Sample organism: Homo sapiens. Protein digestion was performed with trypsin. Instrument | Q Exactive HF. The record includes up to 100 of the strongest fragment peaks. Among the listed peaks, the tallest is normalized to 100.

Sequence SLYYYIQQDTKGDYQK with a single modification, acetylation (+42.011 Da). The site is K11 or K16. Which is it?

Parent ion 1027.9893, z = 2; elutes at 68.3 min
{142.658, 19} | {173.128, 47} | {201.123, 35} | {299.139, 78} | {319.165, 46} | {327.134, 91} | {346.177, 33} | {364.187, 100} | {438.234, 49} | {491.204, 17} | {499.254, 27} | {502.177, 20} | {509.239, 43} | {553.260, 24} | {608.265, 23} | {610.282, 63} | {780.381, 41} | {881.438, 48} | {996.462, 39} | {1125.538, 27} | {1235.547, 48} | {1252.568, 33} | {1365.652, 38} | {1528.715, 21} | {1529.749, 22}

So it is K11: SLYYYIQQDTK(ac)GDYQK. It is K11, and not K16, that fits y3 at 438.234, y4 at 553.260 and y5 at 610.282.

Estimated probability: 99%
Identified fragments: 173.128 -> a2, 201.123 -> b2, 299.139 -> int. YY-CO, 327.134 -> int. YY, 346.177 -> b3-H2O, 364.187 -> b3, 438.234 -> y3, 509.239 -> b4-H2O, 553.260 -> y4, 610.282 -> y5, 780.381 -> y6, 881.438 -> y7, 996.462 -> y8, 1235.547 -> y10-NH3, 1252.568 -> y10, 1365.652 -> y11, 1528.715 -> y12